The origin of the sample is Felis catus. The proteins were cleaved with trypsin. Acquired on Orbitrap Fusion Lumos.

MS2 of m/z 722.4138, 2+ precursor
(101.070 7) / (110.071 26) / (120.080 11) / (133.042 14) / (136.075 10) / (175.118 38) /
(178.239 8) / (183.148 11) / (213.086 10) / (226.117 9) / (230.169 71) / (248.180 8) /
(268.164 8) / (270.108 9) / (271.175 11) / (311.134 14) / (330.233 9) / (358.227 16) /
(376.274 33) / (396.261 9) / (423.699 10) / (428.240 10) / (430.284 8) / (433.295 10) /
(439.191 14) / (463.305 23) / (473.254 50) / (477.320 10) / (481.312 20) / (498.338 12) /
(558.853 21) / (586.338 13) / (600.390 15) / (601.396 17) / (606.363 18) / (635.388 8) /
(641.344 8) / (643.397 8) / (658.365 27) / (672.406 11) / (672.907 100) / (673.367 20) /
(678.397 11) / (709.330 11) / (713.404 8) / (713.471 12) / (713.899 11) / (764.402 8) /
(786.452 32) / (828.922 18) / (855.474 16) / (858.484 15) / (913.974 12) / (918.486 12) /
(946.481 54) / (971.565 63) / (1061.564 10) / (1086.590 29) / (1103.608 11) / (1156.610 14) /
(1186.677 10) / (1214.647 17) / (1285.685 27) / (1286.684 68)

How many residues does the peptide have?
Peptide length = 10 residues.

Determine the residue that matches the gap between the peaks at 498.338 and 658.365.
The two peaks differ by 160.027; this matches cysteine (C) with carbamidomethylation, residue mass 160.031.

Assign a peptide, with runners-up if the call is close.
[TMT6plex]-QDLSLC[Carbamidomethyl]PLIR (confident)

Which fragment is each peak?
101.070,immonium Q
133.042,immonium C(cam)
175.118,y_1
230.169,tag ion
271.175,y_2-17
330.233,a_1
358.227,b_1
473.254,b_2
481.312,y_4-17
498.338,y_4
586.338,b_3
641.344,y_5-17
658.365,y_5
673.367,b_4
713.404,parent-18^2
713.899,parent-17^2
786.452,b_5
858.484,y_7
918.486,a_6
946.481,b_6
971.565,y_8
1086.590,y_9
1156.610,b_8

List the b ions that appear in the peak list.
b1, b2, b3, b4, b5, b6 and b8.

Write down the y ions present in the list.
y1, y4, y5, y7, y8 and y9.

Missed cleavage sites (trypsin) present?
No, none.

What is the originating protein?
Fucose kinase (FCSK, A0ABI7WAI7), residues 585 to 594.